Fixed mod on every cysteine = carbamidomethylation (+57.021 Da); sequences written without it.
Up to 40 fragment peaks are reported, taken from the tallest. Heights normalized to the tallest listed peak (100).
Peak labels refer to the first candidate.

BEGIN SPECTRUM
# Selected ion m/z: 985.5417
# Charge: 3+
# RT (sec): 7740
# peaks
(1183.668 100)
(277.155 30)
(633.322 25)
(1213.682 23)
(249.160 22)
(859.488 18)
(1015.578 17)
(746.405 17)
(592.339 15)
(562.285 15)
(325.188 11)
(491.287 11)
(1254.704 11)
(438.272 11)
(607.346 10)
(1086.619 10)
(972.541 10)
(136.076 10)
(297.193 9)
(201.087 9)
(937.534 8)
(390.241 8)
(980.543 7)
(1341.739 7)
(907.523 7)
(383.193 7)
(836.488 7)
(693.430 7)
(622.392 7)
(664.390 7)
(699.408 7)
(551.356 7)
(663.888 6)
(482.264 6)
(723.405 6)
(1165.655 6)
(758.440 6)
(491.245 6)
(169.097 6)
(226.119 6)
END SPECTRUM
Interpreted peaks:
- y5+, 491.245
- y6+ +A, 562.285
- y7+ +A, 633.322
- y8+ +I, 746.405
- y9+ +L, 859.488
- y11+ +GV, 1015.578
- y12+ +A, 1086.619
- y13+ +P, 1183.668
- y13++, 592.339
- y14+ +A, 1254.704
- y15+ +S, 1341.739
- b2+ +YL, 277.155
- b3+ +I, 390.241
- b4+ +T, 491.287
- b7+ +PAV, 758.440
- b9+ +DV, 972.541
- b12+ +LAG, 1213.682
- y13-H2O+, 1165.655
- a2+, 249.160
- internal-PA, 169.097
- internal-AE, 201.087
- internal-PAG, 226.119
- internal-PAGV, 325.188
- internal-PAVD, 383.193
- internal-PAGVL, 438.272
- internal-PAVDV, 482.264
- internal-PAGVLI, 551.356
- imm(Y), 136.076
Plausible peptides: {"YLITPAVDVLAGLAESSAPAGVLIAATADGK": "secure, 99%"}
Chemical formula: C133H220N32O43 | Precursor mass error: +0.7 ppm | Bonds covered: 16 of 30 | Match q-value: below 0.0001 | Order taken from the database: Y1-L2, P5-V7, D8-V9, L10-G12, L13-S16, G21-V22, T27-K31

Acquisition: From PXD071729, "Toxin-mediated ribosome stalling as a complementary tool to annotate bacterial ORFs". The sample under study is from Mycobacterium tuberculosis H37Rv. The sample was digested using trypsin. The instrument was Orbitrap Eclipse.